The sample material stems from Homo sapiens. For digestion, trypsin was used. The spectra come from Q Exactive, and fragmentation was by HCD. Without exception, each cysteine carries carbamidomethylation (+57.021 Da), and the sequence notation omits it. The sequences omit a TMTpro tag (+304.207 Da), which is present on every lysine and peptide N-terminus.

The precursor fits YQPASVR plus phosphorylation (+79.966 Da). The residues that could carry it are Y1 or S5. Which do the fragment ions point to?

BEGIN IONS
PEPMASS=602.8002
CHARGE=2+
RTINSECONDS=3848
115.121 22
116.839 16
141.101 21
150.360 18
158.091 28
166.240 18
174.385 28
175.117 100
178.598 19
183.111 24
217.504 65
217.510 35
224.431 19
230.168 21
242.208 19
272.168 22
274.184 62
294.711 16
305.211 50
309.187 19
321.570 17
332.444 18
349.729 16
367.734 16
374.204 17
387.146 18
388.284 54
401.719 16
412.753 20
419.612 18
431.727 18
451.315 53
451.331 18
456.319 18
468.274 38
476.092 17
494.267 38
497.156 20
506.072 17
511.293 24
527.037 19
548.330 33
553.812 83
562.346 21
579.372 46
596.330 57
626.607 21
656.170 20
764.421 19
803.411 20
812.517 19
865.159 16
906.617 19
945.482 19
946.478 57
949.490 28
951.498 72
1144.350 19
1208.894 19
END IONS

The peptide is YQPAS(ph)VR, with the modification on S5. The observation of b1+ at 468.274, b2+ at 596.330 and b4+ at 764.421 is consistent with S5 and inconsistent with Y1.

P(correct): 0.99
Peak assignments:
- 158.091: y1-NH3+
- 175.117: y1+
- 274.184: y2+
- 305.211: intact tag
- 468.274: b1+
- 511.293: y5-H3PO4+
- 553.812: precursor-H3PO4++
- 596.330: b2+
- 764.421: b4+